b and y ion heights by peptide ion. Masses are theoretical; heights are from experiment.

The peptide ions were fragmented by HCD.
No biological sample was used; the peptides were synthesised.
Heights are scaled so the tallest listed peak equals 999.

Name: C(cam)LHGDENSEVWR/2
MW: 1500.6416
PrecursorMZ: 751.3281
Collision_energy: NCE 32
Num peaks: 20
175.119 100 y1
274.122 30 b2
361.198 50 y2
411.181 220 b3
460.267 70 y3
468.202 30 b4
583.229 30 b5
589.309 20 y4
614.771 999 y10^2+
671.313 30 y11^2+
676.341 50 y5
712.272 20 b6
790.384 80 y6
826.315 10 b7
919.427 140 y7
1034.454 130 y8
1042.389 30 b9
1091.475 679 y9
1141.458 30 b10
1228.534 240 y10

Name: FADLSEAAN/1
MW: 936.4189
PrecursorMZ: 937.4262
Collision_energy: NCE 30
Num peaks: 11
133.061 80 y1
204.098 120 y2
219.113 200 b2
275.135 80 y3
334.140 999 b3
404.178 40 y4
447.224 110 b4
491.210 80 y5
534.256 100 b5
663.298 120 b6
734.336 140 b7

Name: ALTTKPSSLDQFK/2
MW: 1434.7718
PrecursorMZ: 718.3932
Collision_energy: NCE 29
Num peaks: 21
147.113 90 y1
185.128 170 b2
286.176 80 b3
294.181 70 y2
387.224 30 b4
422.240 70 y3
461.237 20 y8^2+
525.285 80 y9^2+
537.267 40 y4
575.809 30 y10^2+
626.333 150 y11^2+
650.351 10 y5
682.875 50 y12^2+
737.383 40 y6
824.415 50 y7
921.468 999 y8
1014.547 50 b10
1049.563 110 y9
1142.605 50 b11
1150.610 90 y10
1251.658 80 y11

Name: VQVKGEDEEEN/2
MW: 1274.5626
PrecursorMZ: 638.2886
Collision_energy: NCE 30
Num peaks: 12
133.061 999 y1
228.134 729 b2
262.103 220 y2
327.203 170 b3
507.741 250 b9^2+
641.362 120 b6
756.389 150 b7
885.431 320 b8
949.375 110 y8
1014.474 400 b9
1048.443 300 y9
1143.516 320 b10